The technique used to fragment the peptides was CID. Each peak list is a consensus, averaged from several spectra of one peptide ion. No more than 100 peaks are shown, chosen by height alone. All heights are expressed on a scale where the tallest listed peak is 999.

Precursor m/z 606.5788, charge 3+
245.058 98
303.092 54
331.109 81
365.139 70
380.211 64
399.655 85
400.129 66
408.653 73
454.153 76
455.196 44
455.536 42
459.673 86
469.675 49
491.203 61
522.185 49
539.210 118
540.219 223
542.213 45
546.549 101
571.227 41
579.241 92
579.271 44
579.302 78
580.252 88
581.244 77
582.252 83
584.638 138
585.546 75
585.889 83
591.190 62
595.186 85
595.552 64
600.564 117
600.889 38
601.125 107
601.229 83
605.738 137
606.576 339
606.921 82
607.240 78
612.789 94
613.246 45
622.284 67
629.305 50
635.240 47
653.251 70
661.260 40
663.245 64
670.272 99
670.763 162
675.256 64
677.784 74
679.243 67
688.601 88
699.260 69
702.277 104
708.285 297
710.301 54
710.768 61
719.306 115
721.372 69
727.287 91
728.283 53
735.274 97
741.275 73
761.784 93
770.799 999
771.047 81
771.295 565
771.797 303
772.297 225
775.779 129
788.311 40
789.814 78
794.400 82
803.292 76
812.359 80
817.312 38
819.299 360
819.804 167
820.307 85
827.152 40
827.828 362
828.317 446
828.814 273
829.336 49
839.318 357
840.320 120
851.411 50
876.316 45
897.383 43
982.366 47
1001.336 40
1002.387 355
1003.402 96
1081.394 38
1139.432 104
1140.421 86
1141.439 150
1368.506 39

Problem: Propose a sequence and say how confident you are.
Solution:
1. YNSNEAHYMEGESMR | 99%

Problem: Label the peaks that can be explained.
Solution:
m/z 579.241: y(5)
m/z 708.285: y(6)
m/z 839.318: y(7)
m/z 1002.387: y(8)
m/z 1139.432: y(9)
m/z 670.272: y(11)^2
m/z 727.287: y(12)^2
m/z 770.799: y(13)^2
m/z 827.828: y(14)^2
m/z 365.139: b(3)
m/z 679.243: b(6)
m/z 408.653: b(7)^2
m/z 761.784: y(13)-H2O^2
m/z 819.299: y(14)-NH3^2
m/z 591.190: b(5)-NH3
m/z 661.260: b(6)-H2O
m/z 399.655: b(7)-H2O^2
m/z 600.564: prec-H2O^3
m/z 600.889: prec-NH3^3
m/z 606.576: prec^3
m/z 670.763: y(11)^2 iso1
m/z 771.295: y(13)^2 iso1
m/z 771.797: y(13)^2 iso2
m/z 772.297: y(13)^2 iso3
m/z 819.804: y(14)-NH3^2 iso1
m/z 820.307: y(14)-NH3^2 iso2
m/z 828.317: y(14)^2 iso1
m/z 828.814: y(14)^2 iso2
m/z 840.320: y(7) iso1
m/z 1003.402: y(8) iso1
m/z 1140.421: y(9) iso1

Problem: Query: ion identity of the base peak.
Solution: m/z 770.799 is due to y(13)^2, that is, the last 13 residues (SNEAHYMEGESMR), charge 2+.